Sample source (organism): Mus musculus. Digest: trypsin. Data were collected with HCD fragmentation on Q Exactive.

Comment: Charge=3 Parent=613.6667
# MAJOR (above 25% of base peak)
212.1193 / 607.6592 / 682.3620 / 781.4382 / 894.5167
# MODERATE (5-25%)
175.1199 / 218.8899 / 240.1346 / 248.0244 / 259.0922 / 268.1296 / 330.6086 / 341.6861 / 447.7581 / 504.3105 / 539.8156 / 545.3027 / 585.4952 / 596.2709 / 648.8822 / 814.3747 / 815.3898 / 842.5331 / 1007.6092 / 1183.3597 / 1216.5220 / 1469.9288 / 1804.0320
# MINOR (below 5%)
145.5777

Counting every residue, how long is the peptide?
Residues: 16.

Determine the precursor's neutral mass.
Neutral mass: 1837.978 Da; formula: (m/z − 1.00728) × 3.

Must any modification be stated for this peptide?
No reportable modification.

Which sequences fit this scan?
QGVEEAFALLVHEIQR [high]

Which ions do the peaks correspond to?
y1 175.1199
int. EE 259.0922
b3-NH3 268.1296
y5(2+) 341.6861
y7(2+) 447.7581
y8(2+) 504.3105
y9(2+) 539.8156
y4 545.3027
b6-H2O 596.2709
prec-H2O(3+) 607.6592
y11(2+) 648.8822
y5 682.3620
y6 781.4382
b8-H2O 814.3747
y7 894.5167
y8 1007.6092

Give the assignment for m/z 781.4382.
The peak at m/z 781.4382 is y6: the last 6 residues (VHEIQR), charge 1+.

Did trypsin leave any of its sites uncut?
It has none.

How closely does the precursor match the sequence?
Calc. m/z 613.6635, error +5.2 ppm.